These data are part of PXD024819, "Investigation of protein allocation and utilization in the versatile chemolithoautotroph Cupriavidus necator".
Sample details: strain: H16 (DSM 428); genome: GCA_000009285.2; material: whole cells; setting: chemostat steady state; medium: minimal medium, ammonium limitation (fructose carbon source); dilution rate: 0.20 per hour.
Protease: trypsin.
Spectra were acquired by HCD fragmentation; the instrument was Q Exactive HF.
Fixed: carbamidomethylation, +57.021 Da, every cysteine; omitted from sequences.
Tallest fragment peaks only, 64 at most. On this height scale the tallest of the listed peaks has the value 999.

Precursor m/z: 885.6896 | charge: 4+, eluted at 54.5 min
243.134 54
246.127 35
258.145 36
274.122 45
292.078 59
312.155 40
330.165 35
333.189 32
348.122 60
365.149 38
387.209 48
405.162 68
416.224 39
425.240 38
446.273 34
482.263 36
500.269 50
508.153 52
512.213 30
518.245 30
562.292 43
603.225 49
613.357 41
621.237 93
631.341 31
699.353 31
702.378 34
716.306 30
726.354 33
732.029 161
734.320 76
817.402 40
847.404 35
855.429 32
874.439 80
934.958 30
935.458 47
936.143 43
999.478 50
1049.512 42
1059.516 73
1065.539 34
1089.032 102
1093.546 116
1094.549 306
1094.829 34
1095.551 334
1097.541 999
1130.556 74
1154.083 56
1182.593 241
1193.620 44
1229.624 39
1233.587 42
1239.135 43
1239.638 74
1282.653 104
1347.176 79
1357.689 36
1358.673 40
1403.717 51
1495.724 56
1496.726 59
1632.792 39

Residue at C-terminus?
R = arginine.

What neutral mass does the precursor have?
Evaluating 4 × (m/z − 1.00728) gives 3538.729 Da.

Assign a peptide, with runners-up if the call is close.
- SEMCLILESLGIPVEVHHHEVAGQGQNEIGTR | 0.99

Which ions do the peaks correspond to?
int(LE) 243.134; int(CL-28) 246.127; int(SLG) 258.145; int(CL) 274.122; int(MC) 292.078; int(LES-18) 312.155; int(LES) 330.165; y3 333.189; b3 348.122; int(CLI) 387.209; int(MCL) 405.162; int(PVEV) 425.240; y4 446.273; b4 508.153; int(MCLI) 518.245; b5-18 603.225; b5 621.237; int(PVEVHH) 699.353; b6-18 716.306; y20(3+) 732.029; b6 734.320; b7 847.404; y24(3+) 855.429; y8 874.439; y17(2+) 934.958; y17(2+) 13C 935.458; y26(3+) 936.143; y18(2+) 999.478; y10 1059.516; y20-17(2+) 1089.032; y20(2+) 1097.541; y11 1130.556; y21(2+) 1154.083; y22(2+) 1182.593; y12 1229.624; b11 1233.587; y23(2+) 1239.135; y23(2+) 13C 1239.638; y24(2+) 1282.653; y25(2+) 1347.176; y13 1358.673; y26(2+) 1403.717; y14 1495.724; y14 13C 1496.726; y15 1632.792

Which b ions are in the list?
b3, b4, b5, b6, b7 and b11.

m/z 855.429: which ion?
m/z 855.429 is labelled y24(3+), which refers to the last 24 residues (SLGIPVEVHHHEVAGQGQNEIGTR), charge 3+.